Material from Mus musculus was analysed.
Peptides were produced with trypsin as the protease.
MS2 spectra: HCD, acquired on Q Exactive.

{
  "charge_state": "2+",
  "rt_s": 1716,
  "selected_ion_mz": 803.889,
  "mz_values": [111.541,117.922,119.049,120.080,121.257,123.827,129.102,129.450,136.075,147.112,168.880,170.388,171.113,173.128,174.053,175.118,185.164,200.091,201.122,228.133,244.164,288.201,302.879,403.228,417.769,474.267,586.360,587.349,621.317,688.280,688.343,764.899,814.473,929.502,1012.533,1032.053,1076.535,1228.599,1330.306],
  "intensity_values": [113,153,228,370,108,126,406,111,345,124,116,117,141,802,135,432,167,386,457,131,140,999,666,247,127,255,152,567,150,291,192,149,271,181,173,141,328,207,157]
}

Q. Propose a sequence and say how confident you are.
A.
  SLNSEM[+15.9949]DNILAN[+0.9840]LR (99%)

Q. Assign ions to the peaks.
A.
| m/z | ion |
|---|---|
| 173.128 | a2+ |
| 175.118 | y1+ |
| 201.122 | b2+ |
| 228.133 | internal LN |
| 288.201 | y2+ |
| 403.228 | y3+ |
| 474.267 | y4+ |
| 587.349 | y5+ |
| 814.473 | y7+ |
| 929.502 | y8+ |
| 1012.533 | y9-CH4SO+ |
| 1076.535 | y9+ |

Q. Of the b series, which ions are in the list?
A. b2.

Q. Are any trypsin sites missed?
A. The peptide contains none.

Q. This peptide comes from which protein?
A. Trifunctional enzyme subunit alpha, mitochondrial (Hadha, Q8BMS1), residues 647 to 660.